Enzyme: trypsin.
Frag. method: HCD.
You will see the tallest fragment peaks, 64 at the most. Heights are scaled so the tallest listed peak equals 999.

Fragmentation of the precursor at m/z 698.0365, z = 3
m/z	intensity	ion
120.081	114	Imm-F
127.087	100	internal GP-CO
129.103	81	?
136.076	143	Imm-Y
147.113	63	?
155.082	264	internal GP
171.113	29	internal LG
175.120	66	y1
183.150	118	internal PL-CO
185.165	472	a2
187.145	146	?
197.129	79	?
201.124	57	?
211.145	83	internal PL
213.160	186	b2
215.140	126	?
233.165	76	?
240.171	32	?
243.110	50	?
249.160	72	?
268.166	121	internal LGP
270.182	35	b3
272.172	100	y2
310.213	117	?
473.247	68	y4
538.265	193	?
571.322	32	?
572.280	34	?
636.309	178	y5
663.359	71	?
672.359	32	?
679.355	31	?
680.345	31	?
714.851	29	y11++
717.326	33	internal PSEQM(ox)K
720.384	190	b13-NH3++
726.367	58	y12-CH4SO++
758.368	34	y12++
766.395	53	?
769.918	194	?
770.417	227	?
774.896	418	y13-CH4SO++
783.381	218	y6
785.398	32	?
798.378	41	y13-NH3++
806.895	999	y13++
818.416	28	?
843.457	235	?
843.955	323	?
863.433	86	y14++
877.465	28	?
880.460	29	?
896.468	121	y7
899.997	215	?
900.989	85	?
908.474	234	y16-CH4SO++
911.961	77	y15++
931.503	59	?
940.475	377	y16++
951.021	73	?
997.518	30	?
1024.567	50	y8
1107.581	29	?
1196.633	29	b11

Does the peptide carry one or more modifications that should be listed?
Yes, namely oxidation on M10.

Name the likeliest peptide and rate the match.
- VLGPLPSEQM(ox)KLFYSNPR | very strong

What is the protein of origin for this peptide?
Cyclin-dependent kinase-like 5 (CDKL5, O76039), residues 226 to 243.